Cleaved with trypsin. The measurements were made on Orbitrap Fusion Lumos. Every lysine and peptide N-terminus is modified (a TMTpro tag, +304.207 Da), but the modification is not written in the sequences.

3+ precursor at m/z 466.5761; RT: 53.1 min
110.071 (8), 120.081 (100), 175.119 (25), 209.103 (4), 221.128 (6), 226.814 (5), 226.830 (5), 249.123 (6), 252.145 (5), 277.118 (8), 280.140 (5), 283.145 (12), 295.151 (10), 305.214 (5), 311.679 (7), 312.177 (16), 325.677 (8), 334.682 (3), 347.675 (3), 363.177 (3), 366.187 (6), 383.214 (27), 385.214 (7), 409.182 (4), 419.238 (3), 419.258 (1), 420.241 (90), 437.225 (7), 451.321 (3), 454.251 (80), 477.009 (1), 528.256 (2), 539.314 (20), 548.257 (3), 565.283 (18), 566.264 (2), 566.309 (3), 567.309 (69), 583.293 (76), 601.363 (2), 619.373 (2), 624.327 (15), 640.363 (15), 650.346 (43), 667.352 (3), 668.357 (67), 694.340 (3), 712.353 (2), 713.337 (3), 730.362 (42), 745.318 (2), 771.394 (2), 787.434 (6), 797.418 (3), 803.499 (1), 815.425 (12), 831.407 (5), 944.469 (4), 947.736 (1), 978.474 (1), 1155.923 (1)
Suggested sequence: DFTFEAAHR
P(correct): 0.99
Mass error: +0.3 ppm
Share of listed intensity explained: 89%
Stretches of unproven order: none
Identified fragments: 110.07: Imm-H, 120.08: Imm-F, 175.12: y1, 209.10: internal AH, 221.13: internal FT-28, 249.12: internal FT, 277.12: internal FE, 280.14: internal AAH, 283.15: y5-18^2+, 295.15: y2-17, 305.21: intact tag, 312.18: y2, 366.19: y3-17, 383.21: y3, 409.18: internal EAAH, 420.24: b1, 437.23: y4-17, 454.25: y4, 539.31: a2, 565.28: y5-18, 566.26: y5-17, 567.31: b2, 583.29: y5, 640.36: a3, 650.35: b3-18, 668.36: b3, 712.35: y6-18, 713.34: y6-17, 730.36: y6, 787.43: a4, 797.42: b4-18, 815.43: b4, 831.41: y7, 944.47: b5, 978.47: y8